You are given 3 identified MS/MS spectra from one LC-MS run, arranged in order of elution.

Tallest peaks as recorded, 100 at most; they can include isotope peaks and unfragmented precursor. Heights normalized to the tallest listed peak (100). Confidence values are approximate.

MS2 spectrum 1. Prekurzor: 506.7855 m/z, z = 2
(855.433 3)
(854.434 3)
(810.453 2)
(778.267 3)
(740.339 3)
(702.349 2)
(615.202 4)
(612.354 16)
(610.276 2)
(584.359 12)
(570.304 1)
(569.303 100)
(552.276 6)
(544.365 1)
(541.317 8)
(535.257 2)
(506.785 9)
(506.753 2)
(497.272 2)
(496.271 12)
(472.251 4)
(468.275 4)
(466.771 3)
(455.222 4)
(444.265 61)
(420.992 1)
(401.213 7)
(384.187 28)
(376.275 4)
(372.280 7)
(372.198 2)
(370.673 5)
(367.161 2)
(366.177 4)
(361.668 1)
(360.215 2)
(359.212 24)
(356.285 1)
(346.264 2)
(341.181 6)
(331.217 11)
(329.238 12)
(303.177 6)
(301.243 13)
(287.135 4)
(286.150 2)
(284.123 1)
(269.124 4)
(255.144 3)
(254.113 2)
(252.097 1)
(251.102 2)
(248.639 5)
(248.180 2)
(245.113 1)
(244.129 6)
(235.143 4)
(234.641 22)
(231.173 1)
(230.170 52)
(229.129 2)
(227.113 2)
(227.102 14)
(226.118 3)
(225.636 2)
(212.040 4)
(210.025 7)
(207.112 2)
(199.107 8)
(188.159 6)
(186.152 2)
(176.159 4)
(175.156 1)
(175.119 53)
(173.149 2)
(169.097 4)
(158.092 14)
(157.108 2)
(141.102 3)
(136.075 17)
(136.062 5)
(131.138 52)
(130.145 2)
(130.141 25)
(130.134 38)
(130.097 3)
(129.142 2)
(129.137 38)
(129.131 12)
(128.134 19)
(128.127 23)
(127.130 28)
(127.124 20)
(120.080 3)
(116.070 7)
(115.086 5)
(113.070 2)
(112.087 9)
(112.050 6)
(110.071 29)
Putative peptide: [+229.1629]-VDPAPER
Probability correct: 99%
Precursor mass error: +1.2 ppm; Matched intensity: 71%; Taxon: Homo sapiens
Fragment annotation: immonium R-17 112.087, tag reporter 127.124, tag reporter 127.130, tag reporter 128.127, tag reporter 128.134, tag reporter 129.131, tag reporter 129.137, tag reporter 129.142, tag reporter 130.134, tag reporter 130.141, tag reporter 130.145, tag reporter 131.138, int. PA-28 141.102, y1-18 157.108, y1-17 158.092, int. PA 169.097, y1 175.119, int. PE-28 199.107, int. PE 227.102, tag ion 230.170, tag ion 13C 231.173, int. DPA 284.123, y2-18 286.150, y2-17 287.135, a1 301.243, b1 329.238, y3-17 384.187, y3 401.213, b2 444.265, y4-17 455.222, y4 472.251, precursor^2+ 506.785, b3 541.317, y5-17 552.276, y5 569.303, y5 13C 570.304, a4 584.359, b4 612.354

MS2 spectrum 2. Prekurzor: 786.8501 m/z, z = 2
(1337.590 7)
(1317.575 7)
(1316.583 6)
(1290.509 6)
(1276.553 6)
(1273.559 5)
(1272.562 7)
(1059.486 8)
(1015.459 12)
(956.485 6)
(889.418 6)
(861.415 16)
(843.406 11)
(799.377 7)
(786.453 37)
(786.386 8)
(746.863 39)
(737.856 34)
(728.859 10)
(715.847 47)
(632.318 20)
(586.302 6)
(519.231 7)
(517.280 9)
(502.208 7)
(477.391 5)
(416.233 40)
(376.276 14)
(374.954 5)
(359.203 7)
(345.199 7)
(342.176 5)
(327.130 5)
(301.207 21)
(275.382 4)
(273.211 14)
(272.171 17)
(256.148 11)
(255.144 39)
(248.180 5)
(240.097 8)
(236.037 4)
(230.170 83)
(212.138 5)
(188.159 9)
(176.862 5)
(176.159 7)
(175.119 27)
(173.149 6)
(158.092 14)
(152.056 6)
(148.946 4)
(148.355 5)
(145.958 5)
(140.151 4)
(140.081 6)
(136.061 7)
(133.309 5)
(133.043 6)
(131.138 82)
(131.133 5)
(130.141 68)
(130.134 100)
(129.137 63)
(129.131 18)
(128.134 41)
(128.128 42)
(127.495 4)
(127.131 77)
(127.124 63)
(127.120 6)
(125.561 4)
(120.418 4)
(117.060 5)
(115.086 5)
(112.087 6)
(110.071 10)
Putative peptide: [+229.1629]-ADTS[+79.9663]QEIC[+57.0215]SPR
Probability correct: 98%
Precursor mass error: +0.2 ppm; Matched intensity: 72%; Taxon: Homo sapiens
Fragment annotation: immonium R-17 112.087, tag reporter 127.120, tag reporter 127.124, tag reporter 127.131, tag reporter 128.128, tag reporter 128.134, tag reporter 129.131, tag reporter 129.137, tag reporter 130.134, tag reporter 130.141, tag reporter 131.133, tag reporter 131.138, immonium C(cam) 133.043, y1-17 158.092, y1 175.119, tag ion 230.170, y2-17 255.144, y2-17 13C 256.148, y2 272.171, a1 273.211, b1 301.207, y3-17 342.176, y3 359.203, b2 416.233, y4-17 502.208, b3 517.280, y4 519.231, b4-98 586.302, y5 632.318, precursor-98^2+ 737.856, b6-98 843.406, y7 889.418, b7-98 956.485, y9-98 1059.486

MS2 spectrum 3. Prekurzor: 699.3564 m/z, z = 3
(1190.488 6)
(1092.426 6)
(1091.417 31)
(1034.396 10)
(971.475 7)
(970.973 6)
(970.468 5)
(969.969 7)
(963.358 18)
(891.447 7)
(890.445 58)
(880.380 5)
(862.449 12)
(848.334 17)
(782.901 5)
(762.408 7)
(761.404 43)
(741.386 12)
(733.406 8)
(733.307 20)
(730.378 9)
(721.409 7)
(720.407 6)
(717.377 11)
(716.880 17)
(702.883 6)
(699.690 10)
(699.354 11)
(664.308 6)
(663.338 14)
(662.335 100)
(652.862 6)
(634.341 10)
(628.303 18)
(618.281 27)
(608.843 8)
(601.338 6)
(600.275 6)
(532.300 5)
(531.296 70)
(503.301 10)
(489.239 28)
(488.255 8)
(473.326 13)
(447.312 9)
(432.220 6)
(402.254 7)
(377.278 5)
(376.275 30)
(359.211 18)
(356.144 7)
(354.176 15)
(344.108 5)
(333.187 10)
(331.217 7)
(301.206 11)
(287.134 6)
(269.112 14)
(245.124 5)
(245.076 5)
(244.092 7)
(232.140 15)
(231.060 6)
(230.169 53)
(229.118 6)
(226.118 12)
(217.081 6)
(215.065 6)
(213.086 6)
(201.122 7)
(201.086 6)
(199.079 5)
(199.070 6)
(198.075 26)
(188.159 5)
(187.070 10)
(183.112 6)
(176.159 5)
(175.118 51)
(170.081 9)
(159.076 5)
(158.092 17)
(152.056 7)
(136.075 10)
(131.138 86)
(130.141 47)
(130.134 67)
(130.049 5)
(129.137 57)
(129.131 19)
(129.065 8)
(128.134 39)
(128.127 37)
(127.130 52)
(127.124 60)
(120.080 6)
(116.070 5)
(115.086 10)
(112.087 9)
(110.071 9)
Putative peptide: [+229.1629]-EIK[+229.1629]EEESEMAEASR
Probability correct: 90%
Precursor mass error: -1.7 ppm; Matched intensity: 42%; Taxon: Homo sapiens
Fragment annotation: immonium R-17 112.087, tag reporter 127.124, tag reporter 127.130, tag reporter 128.127, tag reporter 128.134, tag reporter 129.131, tag reporter 129.137, tag reporter 130.134, tag reporter 130.141, tag reporter 131.138, y1-17 158.092, y1 175.118, tag ion 230.169, y2-17 245.124, a1 331.217, y3 333.187, b1 359.211, b6^2+ 608.843, y6 664.308, precursor^3+ 699.354, precursor^3+ 13C 699.690, b8^2+ 716.880, b8^2+ 13C 717.377, y8 880.380

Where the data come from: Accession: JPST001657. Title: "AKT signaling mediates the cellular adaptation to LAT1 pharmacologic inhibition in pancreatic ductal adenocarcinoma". The sample is from Homo sapiens. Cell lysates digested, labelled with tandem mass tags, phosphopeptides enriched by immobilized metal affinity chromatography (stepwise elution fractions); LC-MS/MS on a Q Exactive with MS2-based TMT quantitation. The sample: strain: MIA PaCa-2; material: cells. Proteolysis was carried out with trypsin. Tandem mass spectra were obtained on Q Exactive.